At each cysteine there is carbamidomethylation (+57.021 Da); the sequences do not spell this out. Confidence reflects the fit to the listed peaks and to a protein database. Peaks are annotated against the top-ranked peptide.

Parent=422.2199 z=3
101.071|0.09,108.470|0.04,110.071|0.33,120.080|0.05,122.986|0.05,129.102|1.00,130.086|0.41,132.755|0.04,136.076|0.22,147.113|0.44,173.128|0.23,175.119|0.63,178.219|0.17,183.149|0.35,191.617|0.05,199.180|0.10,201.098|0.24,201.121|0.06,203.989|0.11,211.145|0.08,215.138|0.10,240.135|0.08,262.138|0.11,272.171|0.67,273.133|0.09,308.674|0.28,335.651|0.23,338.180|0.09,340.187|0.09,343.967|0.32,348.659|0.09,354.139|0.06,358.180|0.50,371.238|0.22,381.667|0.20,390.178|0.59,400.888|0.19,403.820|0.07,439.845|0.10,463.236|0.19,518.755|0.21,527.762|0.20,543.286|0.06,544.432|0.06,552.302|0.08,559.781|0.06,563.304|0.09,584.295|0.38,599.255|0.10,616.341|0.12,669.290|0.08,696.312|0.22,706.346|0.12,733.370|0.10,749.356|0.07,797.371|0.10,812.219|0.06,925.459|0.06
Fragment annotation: y1 +K 147.113; y2 +D 262.138; y5 +STL 563.304; y7 +SM(+15.99) 797.371; y8 +K 925.459; y8^2 463.236; y9^2 +E 527.762; y10^2 +L 584.295; b2 +PL 211.145; b3 +E 340.187; b10^2 559.781; y1-H2O 129.102; y1-NH3 130.086; y7-CH4SO 733.370; y7-H2O^2 390.178; y9-H2O^2 518.755; y10-CH4SO^2 552.302; a2 183.149; p-CH4SO^3 400.888
Proposed peptide: PLEKSM(+15.99)STLDK 99%
Chemical formula: C53H93N13O20S | Monoisotopic mass: 1263.6381 Da | Precursor mass error: -0.1 ppm | Cleavages seen: 7 of 10 | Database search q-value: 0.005 | Measured neutral mass: 1263.638 Da | Residues whose order the peaks leave open: S5-M6, S7-L9

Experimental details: Conditions of this sample: run type: standard; material: synthetic tryptic peptide pool. Fragmentation by HCD; spectra measured on Orbitrap Fusion ETD. Origin: chemical peptide synthesis.